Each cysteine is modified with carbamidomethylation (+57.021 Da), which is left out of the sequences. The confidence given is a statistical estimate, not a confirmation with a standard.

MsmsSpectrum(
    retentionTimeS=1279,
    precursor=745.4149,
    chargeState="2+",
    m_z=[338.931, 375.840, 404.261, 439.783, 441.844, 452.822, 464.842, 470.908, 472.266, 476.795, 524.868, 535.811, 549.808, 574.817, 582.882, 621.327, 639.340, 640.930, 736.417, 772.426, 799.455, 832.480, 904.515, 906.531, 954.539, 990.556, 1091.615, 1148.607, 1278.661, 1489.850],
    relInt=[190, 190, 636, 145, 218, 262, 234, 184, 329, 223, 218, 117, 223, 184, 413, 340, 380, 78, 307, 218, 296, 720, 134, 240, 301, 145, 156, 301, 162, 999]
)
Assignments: 404.26 [y3+], 832.48 [y7+], 990.56 [y9+], 1091.62 [y10+], 1148.61 [y11+], 574.82 [y11++], 639.34 [y12++], 736.42 [precursor-H2O++]
Best candidate: LVEGTSATIVDTRK
Estimated confidence: 0.90
Modifications: none; Elemental formula: C63H112N18O23; From protein: Probable nicotinate-nucleotide pyrophosphorylase [carboxylating] (CCNA_03009, A0A0H3CB69); Precursor neutral mass: 1488.815 Da; Order taken from the database: L1-V2, S6-A7, T8-D11, T12-K14

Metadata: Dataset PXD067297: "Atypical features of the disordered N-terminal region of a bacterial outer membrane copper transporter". Derived from Caulobacter vibrioides NA1000. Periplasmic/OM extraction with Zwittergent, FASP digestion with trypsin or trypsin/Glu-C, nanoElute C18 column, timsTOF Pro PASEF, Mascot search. Recorded for this sample: strain: NA1000; medium: PYE. Proteins were cut into peptides with trypsin. Instrument | timsTOF Pro.